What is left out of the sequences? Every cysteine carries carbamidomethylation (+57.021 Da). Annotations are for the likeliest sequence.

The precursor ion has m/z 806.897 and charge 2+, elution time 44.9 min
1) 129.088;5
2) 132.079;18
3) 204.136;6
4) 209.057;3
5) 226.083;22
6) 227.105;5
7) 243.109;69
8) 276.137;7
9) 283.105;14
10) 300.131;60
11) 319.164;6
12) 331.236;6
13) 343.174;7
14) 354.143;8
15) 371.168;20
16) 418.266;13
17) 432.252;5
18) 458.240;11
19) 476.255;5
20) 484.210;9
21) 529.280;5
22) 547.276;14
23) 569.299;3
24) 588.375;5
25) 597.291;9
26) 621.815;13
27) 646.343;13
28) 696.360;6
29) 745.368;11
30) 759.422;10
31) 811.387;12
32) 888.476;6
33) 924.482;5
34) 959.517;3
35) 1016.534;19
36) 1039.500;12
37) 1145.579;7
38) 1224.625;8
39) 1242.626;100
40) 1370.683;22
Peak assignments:
y2: 204.136
y3: 319.164
y4: 432.252
y5: 547.276
y6: 646.343
y7: 759.422
y8: 888.476
y9: 959.517
y10: 1016.534
y11: 1145.579
y12: 1242.626
y12++: 621.815
y14: 1370.683
b2: 243.109
b3: 300.131
b4: 371.168
y12-H2O: 1224.625
b2-NH3: 226.083
b3-NH3: 283.105
b4-NH3: 354.143
a4: 343.174
internal-PE: 227.105
internal-PEGAE: 484.210
internal-PEGAEI: 597.291
Candidate: NQGAPEGAEIVDLDGK, probability 0.99
Modified residues: none
Molecular formula: C67H109N19O27
Monoisotopic mass: 1611.7740 Da
Explained intensity: 78%
Protein: PyrC-2, dihydroorotase, multifunctional complex type (pyrC-2, Q577Z9)
Precursor neutral mass: 1611.779 Da
Residues whose order the peaks leave open: N1-Q2, G15-K16

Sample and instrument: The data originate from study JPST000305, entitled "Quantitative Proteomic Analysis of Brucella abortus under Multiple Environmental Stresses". The sample is from Brucella abortus. Cells were washed, sonicated in lysis buffer, then proteins were reduced, alkylated and trypsin-digested in solution. Nano-LC C18, 195 min gradient, Q Exactive HF, data-dependent top-15 HCD, label-free quantification with Proteome Discoverer/SEQUEST. Sample details: strain: 104-M; material: cells. Proteins were cut into peptides with trypsin.